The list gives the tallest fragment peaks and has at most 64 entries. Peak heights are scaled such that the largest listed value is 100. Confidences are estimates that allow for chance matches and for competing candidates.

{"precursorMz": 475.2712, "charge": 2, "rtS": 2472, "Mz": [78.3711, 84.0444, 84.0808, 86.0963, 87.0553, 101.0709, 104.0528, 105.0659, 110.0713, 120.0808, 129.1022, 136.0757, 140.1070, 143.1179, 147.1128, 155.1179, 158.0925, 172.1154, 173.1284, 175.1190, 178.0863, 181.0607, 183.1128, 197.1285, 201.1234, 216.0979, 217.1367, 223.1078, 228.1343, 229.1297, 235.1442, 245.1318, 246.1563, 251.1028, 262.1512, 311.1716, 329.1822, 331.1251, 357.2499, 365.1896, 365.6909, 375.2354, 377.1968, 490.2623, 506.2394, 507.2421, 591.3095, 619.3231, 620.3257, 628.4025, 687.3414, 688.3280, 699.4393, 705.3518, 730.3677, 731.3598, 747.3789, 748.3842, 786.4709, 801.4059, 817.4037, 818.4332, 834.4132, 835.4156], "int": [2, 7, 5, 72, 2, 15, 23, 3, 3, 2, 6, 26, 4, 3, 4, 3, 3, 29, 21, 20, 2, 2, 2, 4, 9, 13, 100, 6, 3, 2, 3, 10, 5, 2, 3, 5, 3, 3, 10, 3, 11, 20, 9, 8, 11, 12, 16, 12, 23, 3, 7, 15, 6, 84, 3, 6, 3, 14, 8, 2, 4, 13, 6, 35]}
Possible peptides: {"YSASK[Propionyl]PLK": 0.70, "other": 0.30}
Ion assignments:
84.0808 → Imm-K-NH3
86.0963 → Imm-L/I
129.1022 → y1-H2O
136.0757 → Imm-Y
147.1128 → y1
223.1078 → a2
251.1028 → b2
357.2499 → y3
628.4025 → y5
699.4393 → y6
786.4709 → y7

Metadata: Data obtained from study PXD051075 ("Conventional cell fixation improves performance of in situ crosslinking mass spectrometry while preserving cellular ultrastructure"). Species in the dataset: Escherichia coli and Homo sapiens. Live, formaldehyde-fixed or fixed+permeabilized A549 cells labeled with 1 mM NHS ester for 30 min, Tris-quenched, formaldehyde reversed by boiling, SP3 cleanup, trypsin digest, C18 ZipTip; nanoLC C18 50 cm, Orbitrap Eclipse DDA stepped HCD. Experimental condition: strain: A549; material: cells; treatment: no fixation; dose: 1 mM labeling reagent; time: 30 min labeling; medium: Ham's F-12K with 10% FBS. Digestion: trypsin. The mass spectrometer used was Orbitrap Eclipse, with HCD as the fragmentation method.